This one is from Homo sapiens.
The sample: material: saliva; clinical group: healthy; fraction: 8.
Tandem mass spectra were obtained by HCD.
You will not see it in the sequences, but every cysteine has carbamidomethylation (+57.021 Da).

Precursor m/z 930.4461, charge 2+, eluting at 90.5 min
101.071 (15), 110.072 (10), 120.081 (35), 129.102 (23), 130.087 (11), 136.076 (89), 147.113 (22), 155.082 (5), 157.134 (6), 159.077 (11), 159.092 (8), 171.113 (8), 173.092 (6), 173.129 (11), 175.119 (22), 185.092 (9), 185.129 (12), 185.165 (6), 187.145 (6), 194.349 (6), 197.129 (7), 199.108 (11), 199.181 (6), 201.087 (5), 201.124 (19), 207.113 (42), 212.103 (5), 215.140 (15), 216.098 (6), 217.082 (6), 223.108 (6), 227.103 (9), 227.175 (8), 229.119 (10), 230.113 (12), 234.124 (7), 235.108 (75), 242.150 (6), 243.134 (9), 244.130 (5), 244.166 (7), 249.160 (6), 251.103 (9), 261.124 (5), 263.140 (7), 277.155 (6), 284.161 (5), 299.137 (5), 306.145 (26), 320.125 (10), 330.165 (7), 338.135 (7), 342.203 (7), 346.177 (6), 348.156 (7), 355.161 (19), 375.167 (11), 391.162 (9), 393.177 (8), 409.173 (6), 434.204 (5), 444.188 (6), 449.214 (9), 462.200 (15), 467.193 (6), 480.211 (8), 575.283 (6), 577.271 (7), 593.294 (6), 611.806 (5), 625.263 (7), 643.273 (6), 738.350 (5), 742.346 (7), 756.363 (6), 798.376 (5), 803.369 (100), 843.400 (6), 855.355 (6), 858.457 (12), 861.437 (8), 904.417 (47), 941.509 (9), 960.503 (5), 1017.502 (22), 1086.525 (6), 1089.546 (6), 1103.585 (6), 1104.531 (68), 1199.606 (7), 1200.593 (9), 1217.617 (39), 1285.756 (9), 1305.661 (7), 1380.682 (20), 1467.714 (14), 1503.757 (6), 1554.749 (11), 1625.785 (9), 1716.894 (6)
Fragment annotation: y4 at 577.271, y6 at 803.369, y7 at 904.417, y8 at 1017.502, y9 at 1104.531, y10 at 1217.617, y11 at 1380.682, y12 at 1467.714, y13 at 1554.749, y14 at 1625.785, b2 at 235.108, b3 at 306.145, b4 at 393.177, b5 at 480.211, b6 at 643.273, b7 at 756.363, y9-H2O at 1086.525, y10-H2O at 1199.606, y10-NH3 at 1200.593, b4-H2O at 375.167, b5-H2O at 462.200, b6-H2O at 625.263, b7-H2O at 738.350, a2 at 207.113, int. AS at 159.077, int. TP-CO at 171.113, int. LS-CO at 173.129, int. LT-CO at 187.145, int. LT-H2O at 197.129, int. TP at 199.108, int. LS at 201.124, int. AAS-H2O at 212.103, int. LT at 215.140, int. SY-CO at 223.108, int. PE at 227.103, int. AAS at 230.113, int. YL-CO at 249.160, int. SY at 251.103, int. YL at 277.155, int. SSY-H2O at 320.125, int. SSY at 338.135, int. ASSY at 409.173, Y immonium at 136.076, W immonium at 159.092
Shortlist:
1. YAASSYLSLTPEQ[Deamidated]WRS [0.99]
Theoretical neutral mass: 1858.8737 Da
Mass error: +2.1 ppm
Bonds covered: 10 of 15
Protein: Immunoglobulin lambda-like polypeptide 1 (IGLL1, P15814)
Protein positions: 173-188
Taxon: Homo sapiens
Precursor neutral mass: 1858.878 Da
Stretches of unproven order: Y1-A2, P11-E12, Q13-S16